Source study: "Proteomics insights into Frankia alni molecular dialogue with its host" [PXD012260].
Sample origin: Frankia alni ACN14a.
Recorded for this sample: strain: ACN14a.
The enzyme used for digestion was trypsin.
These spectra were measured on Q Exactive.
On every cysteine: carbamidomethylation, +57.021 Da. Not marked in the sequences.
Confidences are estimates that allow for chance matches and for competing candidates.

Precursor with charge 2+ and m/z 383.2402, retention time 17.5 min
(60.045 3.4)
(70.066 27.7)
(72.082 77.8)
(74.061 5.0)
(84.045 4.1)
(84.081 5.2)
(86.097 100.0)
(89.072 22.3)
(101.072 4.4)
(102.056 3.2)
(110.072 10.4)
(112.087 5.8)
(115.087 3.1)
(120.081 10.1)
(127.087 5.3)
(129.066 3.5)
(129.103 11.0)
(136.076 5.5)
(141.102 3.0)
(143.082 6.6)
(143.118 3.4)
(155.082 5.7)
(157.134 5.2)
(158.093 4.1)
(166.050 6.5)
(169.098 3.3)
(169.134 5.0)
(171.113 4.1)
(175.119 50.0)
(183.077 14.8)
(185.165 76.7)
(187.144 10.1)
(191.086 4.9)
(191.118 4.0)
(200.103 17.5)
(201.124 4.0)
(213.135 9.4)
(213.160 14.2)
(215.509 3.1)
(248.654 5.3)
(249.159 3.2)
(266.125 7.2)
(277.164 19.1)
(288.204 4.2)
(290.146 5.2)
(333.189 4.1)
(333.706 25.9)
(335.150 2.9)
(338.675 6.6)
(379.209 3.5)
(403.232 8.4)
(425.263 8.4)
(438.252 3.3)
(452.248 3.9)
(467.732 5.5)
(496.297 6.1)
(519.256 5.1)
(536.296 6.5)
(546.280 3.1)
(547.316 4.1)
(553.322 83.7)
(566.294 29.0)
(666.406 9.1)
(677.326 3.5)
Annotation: 72.082 -> imm. V, 86.097 -> imm. L/I, 101.072 -> internal-GA-CO, 110.072 -> imm. H, 112.087 -> imm. R-NH3, 129.066 -> internal-GA, 143.118 -> internal-LG-CO, 158.093 -> y1-NH3, 171.113 -> internal-LG, 175.119 -> y1, 185.165 -> a2, 213.160 -> b2, 248.654 -> y4^2, 266.125 -> internal-GAH, 277.164 -> y5^2, 288.204 -> y2, 333.706 -> y6^2, 379.209 -> internal-LGAH, 425.263 -> y3, 496.297 -> y4, 536.296 -> y5-NH3, 553.322 -> y5, 666.406 -> y6
Proposed peptide: VLGAHLR, 0.99
Modified residues: none
Precursor mass error: +0.2 ppm
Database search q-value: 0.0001
Protein match: 1,4-alpha-glucan branching enzyme GlgB (glgB, Q0RDE2)
Location: 203-209
Organism: Frankia alni
Neutral mass: 764.466 Da
Order not shown by the fragments: none